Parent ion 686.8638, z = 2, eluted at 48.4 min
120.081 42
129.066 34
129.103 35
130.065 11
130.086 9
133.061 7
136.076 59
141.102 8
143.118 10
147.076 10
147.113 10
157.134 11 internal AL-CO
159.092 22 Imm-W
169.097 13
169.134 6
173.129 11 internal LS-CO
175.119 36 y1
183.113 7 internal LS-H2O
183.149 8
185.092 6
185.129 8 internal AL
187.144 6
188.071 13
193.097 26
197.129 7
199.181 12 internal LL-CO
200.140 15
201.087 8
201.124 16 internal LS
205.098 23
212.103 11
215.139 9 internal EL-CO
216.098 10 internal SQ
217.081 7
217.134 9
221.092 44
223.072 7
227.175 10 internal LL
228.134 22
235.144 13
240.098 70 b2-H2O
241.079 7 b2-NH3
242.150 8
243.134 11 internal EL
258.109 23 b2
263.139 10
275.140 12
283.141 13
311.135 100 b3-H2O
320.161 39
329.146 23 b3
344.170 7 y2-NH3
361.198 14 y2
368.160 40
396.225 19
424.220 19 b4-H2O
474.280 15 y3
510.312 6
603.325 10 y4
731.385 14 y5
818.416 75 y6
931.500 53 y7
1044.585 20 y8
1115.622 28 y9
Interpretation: EQALLSQELWR - 99%
Chemical formula: C61H97N17O19
Calculated mass: 1371.7147 Da
Cleavages seen: 9 of 10
Protein: Hydroxyproline dehydrogenase (Prodh2, Q8VCZ9)
Protein positions: 439-449
Taxon: Mus musculus
Order not shown by the fragments: E1-Q2

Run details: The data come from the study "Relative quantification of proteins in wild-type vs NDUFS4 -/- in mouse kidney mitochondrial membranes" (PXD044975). Species: Mus musculus. Conditions of this sample: material: kidney mitochondrial membranes; genotype: Ndufs4 knockout (-/-); health: Leigh syndrome model; time: age 4-5 weeks. The digesting enzyme was trypsin. Instrument used: Q Exactive HF. Fragmentation used: HCD.